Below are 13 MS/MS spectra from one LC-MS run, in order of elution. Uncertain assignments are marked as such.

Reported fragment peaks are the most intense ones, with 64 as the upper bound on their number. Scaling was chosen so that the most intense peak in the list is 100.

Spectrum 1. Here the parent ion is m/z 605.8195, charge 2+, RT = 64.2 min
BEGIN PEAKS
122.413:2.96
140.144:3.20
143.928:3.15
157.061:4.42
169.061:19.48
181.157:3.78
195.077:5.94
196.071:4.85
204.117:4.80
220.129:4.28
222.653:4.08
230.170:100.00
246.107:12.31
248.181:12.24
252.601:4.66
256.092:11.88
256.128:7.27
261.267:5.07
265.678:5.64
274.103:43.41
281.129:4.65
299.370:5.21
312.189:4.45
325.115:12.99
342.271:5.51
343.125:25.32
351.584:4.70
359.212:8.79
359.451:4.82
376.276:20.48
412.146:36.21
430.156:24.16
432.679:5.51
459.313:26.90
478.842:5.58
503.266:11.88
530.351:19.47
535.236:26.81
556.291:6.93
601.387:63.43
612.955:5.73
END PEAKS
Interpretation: no peptide assigned

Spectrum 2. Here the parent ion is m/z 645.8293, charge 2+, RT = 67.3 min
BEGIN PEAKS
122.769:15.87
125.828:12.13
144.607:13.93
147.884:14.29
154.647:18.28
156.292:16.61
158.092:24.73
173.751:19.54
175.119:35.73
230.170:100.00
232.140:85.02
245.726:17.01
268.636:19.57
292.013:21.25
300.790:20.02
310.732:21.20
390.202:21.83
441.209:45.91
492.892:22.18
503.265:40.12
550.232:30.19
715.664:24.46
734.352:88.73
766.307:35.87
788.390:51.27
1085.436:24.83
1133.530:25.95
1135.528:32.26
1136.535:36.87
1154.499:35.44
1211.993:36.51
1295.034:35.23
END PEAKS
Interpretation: not identified

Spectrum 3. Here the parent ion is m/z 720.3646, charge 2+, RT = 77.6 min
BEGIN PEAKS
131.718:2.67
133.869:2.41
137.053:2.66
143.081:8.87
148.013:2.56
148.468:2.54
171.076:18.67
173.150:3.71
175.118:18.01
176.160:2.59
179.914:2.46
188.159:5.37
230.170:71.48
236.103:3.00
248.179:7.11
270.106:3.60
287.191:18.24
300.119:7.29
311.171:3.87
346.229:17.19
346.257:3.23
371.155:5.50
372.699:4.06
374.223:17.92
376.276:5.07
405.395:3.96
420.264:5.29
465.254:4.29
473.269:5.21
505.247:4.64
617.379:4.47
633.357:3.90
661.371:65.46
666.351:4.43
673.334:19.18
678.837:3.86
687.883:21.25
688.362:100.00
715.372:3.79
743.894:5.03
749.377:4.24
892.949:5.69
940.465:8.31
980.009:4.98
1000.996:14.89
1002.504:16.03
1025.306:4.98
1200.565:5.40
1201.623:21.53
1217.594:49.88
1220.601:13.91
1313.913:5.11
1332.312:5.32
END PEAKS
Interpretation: no reliable match

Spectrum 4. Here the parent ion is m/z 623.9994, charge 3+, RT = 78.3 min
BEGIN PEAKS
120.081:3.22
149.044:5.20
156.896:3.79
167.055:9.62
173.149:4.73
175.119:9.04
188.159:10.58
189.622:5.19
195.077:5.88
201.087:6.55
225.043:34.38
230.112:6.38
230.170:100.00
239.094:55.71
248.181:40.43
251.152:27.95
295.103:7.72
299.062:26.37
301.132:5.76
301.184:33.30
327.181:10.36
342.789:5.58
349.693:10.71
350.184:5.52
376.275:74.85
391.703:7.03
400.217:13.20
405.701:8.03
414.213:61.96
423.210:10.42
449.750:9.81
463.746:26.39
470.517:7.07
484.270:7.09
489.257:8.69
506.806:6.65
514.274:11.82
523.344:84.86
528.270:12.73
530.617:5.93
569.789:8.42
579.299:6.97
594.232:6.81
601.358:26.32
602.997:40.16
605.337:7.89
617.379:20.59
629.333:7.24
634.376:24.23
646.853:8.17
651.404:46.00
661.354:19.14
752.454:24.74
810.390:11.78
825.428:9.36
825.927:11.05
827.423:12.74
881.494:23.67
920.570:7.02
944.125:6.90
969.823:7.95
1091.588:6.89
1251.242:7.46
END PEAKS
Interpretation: unknown

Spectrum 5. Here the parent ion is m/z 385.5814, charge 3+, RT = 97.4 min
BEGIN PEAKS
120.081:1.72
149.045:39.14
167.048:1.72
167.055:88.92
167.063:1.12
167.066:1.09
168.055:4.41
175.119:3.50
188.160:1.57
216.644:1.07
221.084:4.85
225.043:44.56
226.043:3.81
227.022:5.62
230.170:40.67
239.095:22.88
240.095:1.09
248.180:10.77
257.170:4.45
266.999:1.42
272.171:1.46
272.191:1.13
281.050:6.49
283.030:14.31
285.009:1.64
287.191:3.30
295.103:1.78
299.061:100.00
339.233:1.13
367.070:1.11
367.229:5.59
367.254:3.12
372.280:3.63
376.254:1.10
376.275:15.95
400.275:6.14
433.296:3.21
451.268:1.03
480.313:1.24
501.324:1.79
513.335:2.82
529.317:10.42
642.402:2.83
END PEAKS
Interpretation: none found

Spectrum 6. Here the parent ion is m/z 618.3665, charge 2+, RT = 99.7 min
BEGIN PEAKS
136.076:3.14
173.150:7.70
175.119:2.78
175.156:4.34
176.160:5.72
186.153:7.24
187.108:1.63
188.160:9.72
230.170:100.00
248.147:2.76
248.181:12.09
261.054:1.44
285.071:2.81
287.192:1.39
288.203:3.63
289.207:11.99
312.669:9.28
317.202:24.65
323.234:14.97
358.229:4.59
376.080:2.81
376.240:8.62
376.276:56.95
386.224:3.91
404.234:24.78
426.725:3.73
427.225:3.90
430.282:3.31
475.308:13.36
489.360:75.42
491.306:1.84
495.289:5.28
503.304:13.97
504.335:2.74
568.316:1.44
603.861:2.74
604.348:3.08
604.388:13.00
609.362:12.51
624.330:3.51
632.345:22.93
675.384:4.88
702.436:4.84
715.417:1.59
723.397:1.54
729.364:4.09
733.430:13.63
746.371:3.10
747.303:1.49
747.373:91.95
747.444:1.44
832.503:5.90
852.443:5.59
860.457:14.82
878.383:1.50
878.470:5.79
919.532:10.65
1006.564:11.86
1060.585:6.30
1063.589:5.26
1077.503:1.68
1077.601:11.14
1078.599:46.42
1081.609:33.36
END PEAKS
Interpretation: (tmt)-SSLDLDK(tmt) (confidence 0.55)
Marked peaks: intact tag = 230.17, a1 = 289.21, b1 = 317.20, a2 = 376.24, y1 = 376.28, b2-18 = 386.22, b2 = 404.23, y2 = 491.31, a4 = 604.35, y3 = 604.39, precursor-18^2 = 609.36, b4 = 632.35, y5 = 832.50, b6 = 860.46, y6 = 919.53

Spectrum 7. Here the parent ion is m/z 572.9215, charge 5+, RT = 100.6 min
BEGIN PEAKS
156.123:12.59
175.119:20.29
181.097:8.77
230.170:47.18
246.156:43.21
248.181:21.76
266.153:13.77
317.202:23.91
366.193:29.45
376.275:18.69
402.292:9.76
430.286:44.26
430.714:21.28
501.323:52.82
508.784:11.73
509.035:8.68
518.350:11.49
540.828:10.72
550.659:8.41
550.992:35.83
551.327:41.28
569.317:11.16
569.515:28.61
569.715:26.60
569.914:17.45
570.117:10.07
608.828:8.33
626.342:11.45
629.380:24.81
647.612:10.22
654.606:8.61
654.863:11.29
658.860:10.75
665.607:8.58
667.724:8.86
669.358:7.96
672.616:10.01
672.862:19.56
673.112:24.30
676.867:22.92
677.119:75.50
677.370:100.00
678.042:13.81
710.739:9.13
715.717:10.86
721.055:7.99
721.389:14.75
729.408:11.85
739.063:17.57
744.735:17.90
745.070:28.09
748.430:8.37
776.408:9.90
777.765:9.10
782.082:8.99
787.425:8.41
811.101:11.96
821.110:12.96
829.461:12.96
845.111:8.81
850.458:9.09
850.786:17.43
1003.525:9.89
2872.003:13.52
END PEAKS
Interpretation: unassigned

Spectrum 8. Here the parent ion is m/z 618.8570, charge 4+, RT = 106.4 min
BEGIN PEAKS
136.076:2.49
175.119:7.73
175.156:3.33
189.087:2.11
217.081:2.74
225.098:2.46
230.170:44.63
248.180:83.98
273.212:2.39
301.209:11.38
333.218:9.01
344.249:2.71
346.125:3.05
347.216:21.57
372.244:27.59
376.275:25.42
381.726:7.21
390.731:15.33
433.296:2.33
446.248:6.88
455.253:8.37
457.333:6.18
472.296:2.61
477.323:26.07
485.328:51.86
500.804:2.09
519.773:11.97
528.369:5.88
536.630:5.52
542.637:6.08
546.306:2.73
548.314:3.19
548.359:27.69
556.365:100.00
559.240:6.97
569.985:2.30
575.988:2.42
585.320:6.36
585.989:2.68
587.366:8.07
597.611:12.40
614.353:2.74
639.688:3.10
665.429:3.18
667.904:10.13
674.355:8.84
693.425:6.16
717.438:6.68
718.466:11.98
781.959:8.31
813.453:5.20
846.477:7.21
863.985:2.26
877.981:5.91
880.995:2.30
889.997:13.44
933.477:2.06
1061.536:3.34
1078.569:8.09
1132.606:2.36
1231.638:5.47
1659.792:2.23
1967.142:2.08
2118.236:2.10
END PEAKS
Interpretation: no confident match

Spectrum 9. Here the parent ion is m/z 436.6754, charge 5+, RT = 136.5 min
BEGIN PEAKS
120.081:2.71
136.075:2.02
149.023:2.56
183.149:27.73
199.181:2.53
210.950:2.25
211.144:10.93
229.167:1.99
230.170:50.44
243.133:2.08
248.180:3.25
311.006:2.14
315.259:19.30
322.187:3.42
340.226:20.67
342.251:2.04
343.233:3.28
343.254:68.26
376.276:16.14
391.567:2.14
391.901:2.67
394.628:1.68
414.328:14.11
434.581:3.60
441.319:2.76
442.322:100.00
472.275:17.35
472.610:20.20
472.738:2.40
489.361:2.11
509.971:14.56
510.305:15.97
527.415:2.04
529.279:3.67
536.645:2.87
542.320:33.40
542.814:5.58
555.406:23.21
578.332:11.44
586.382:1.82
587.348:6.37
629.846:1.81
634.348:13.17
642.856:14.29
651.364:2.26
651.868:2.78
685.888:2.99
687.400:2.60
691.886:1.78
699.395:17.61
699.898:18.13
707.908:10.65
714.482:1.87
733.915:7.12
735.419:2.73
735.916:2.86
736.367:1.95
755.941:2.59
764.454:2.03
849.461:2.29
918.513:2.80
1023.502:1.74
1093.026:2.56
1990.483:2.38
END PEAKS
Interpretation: (tmt)-LVIPILEAHREFRK(tmt) (confidence 0.95)
Chemical formula: C96[13C]8H173N25[15N]2O23; Error: -0.0 ppm
Marked peaks: imm. F = 120.08, internal IP-28 = 183.15, internal IP = 211.14, intact tag = 230.17, internal LE = 243.13, a1 = 315.26, y3^2 = 340.23, b1 = 343.25, y1 = 376.28, y7^3 = 391.57, y7^3 iso1 = 391.90, a2 = 414.33, y8^3 = 434.58, b2 = 442.32, y9^3 = 472.28, y9^3 iso1 = 472.61, y10^3 = 509.97, y10^3 iso1 = 510.31, a3 = 527.42, y11^3 = 542.32, y6-17^2 = 542.81, b3 = 555.41, y7-17^2 = 578.33, y8-17^2 = 642.86, y8^2 = 651.36, y8^2 iso1 = 651.87, y9-17^2 = 699.40, y9-17^2 iso1 = 699.90, y9^2 = 707.91, y10-17^2 = 755.94, y10^2 = 764.45

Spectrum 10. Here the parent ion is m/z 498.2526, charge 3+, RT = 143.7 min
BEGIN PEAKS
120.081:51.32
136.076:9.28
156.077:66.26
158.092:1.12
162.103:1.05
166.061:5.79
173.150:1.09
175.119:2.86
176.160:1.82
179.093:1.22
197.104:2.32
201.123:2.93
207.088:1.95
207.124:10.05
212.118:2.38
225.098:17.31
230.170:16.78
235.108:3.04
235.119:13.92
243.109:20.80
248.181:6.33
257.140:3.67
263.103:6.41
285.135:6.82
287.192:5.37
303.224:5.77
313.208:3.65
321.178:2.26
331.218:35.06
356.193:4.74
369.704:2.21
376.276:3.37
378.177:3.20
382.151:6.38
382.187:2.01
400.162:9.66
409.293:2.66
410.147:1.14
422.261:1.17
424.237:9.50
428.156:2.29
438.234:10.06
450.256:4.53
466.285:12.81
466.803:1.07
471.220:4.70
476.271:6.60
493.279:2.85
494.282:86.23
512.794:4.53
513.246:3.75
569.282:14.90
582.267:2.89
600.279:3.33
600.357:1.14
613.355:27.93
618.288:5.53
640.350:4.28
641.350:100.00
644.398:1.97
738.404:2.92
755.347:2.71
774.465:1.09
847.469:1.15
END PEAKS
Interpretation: none found

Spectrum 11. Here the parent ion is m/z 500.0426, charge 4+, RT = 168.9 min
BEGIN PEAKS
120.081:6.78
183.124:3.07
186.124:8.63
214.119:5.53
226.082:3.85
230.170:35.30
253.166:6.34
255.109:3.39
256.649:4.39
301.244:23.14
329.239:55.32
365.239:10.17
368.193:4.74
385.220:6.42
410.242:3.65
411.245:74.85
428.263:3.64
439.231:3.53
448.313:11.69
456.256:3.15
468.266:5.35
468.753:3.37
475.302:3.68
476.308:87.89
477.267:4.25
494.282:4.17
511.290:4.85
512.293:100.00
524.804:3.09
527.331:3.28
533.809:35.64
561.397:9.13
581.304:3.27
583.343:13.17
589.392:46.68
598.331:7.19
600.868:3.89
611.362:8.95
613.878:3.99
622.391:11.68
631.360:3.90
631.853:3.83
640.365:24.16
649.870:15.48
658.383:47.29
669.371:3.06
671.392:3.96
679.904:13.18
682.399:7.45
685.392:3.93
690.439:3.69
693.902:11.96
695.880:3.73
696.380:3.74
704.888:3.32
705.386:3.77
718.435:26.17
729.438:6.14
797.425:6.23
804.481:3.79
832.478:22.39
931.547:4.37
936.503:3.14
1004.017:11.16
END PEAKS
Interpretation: none found

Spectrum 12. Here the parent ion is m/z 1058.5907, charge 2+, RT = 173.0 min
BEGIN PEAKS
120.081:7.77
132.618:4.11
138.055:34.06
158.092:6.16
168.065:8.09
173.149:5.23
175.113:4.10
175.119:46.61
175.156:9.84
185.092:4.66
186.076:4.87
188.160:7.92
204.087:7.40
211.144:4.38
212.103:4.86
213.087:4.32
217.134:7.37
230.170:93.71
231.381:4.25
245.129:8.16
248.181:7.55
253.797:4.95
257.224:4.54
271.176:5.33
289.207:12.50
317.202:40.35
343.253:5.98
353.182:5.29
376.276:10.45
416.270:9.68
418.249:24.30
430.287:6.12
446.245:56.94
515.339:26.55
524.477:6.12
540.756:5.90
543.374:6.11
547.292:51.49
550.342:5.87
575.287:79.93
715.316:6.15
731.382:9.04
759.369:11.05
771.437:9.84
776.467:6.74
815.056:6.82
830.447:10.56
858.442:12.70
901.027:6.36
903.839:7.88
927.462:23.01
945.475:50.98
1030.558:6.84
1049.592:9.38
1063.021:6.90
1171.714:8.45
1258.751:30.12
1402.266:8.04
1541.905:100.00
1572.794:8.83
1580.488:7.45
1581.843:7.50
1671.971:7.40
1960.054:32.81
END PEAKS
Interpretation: (tmt)-SEEPSVSIPFLQTALLR (confidence 0.65)
Marked peaks: imm. F = 120.08, y1-17 = 158.09, y1 = 175.12, internal PS = 185.09, internal IP = 211.14, internal PF-28 = 217.13, intact tag = 230.17, internal PF = 245.13, y2-17 = 271.18, a1 = 289.21, b1 = 317.20, a2 = 418.25, b2 = 446.25, a3 = 547.29, b3 = 575.29, a5 = 731.38, b5 = 759.37, a6 = 830.45, b6 = 858.44, b7-18 = 927.46, b7 = 945.48, precursor-18^2 = 1049.59, y10 = 1171.71, y11 = 1258.75, y14 = 1541.91

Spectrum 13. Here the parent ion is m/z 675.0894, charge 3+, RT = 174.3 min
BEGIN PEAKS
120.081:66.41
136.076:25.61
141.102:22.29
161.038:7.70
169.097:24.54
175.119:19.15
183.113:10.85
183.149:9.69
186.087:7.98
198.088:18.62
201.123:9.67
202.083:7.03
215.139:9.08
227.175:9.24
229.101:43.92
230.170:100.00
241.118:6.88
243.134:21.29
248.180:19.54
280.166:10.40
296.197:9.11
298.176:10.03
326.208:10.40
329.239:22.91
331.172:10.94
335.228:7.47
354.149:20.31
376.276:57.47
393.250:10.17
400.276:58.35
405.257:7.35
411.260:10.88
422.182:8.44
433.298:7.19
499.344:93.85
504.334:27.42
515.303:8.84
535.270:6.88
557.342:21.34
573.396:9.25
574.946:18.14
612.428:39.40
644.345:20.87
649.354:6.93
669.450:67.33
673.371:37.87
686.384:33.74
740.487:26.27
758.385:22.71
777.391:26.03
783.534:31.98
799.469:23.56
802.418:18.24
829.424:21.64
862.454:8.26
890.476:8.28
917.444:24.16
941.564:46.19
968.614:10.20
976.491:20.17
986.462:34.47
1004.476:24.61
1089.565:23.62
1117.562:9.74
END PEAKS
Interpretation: unidentified

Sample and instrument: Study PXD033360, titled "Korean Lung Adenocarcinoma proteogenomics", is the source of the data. The sample is from Homo sapiens. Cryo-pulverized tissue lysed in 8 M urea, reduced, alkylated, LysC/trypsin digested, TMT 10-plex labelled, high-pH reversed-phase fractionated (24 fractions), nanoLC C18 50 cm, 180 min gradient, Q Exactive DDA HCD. Experimental condition: material: lung tissue; clinical group: never-smoker lung adenocarcinoma without EGFR or ALK alteration; extract: tryptic peptides, high-pH reversed-phase fraction, global proteome; fraction: 6. The peptides come from proteins digested with trypsin. The spectra come from Q Exactive, and fragmentation was by HCD.